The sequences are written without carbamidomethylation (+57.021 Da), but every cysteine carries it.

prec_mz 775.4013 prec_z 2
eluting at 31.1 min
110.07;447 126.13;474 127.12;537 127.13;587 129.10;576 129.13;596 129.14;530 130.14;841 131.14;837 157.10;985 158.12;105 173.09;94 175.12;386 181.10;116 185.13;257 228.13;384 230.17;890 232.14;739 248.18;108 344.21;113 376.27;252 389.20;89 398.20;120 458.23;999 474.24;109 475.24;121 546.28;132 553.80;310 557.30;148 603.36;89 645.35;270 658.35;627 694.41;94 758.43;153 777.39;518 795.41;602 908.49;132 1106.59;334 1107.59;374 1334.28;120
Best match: [+43.0058]-IATDPTIHTVPEGR 99%
Mods: carbamylation on the N-terminus
Chemical formula: C66H108N20O23
Mass error: -1.0 ppm
Backbone bonds with an ion: 10 of 13
Organism: Homo sapiens
Measured neutral mass: 1548.788 Da
Order not fixed by the main ion series: T3-D4, P5-T6, P11-E12
Annotated peaks:
ion	m/z
H immonium	110.07
a1	129.10
b1	157.10
int AT	173.09
y1	175.12
b2	228.13
y2	232.14
y7-H2O++	389.20
y7++	398.20
y4	458.23
y10++	553.80
y5	557.30
y6	658.35
y7-H2O	777.39
y7	795.41
y8	908.49
y10	1106.59
y10 iso1	1107.59

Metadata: Species of origin: Homo sapiens. For digestion, trypsin was used. Dissociation method: HCD.